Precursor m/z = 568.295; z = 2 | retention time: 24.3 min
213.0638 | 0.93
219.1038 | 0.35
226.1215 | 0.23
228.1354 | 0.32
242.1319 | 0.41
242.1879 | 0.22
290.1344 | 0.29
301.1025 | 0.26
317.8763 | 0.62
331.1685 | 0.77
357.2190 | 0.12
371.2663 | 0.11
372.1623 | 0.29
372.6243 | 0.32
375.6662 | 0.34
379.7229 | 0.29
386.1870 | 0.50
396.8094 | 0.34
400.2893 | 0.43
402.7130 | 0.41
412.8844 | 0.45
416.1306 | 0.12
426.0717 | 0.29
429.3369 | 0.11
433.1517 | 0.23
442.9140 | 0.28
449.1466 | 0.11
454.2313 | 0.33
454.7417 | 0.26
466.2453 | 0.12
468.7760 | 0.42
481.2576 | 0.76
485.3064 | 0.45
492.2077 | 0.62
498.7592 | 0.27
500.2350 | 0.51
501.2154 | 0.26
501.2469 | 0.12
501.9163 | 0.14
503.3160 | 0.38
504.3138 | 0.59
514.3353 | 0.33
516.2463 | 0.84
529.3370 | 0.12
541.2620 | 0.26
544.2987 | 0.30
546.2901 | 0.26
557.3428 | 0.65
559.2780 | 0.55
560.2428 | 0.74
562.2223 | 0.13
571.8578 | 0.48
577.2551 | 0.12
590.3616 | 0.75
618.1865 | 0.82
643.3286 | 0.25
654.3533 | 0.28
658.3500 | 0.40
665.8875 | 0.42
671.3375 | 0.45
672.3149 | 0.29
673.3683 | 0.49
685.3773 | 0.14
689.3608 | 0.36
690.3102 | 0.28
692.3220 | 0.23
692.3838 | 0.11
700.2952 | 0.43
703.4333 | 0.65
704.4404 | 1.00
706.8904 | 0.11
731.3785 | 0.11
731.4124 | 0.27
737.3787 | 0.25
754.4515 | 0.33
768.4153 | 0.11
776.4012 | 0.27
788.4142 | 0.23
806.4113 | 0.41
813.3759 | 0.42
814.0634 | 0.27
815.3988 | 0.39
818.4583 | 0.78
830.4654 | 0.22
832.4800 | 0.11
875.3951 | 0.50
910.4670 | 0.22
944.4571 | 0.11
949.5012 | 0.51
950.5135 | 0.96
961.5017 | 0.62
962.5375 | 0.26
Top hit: WMDISDKLK, probability 0.90
Modifications: none | Molecular formula: C51H82N12O15S | Intensity explained: 11% | Backbone bonds with an ion: 4 of 8 | Measured neutral mass: 1134.575 Da | Residues the ladder does not order: I4-S5, D6-K9
Assigned peaks:
ion	m/z
y2-H2O	242.1879
a2	290.1344
y3-NH3	371.2663
b3	433.1517
y8-H2O++	466.2453
y4-H2O	485.3064
y4	503.3160
y6	703.4333
y7	818.4583
y8	949.5012

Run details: The sample comes from Ovis aries. Proteins were digested with trypsin. Acquired on timsTOF Pro.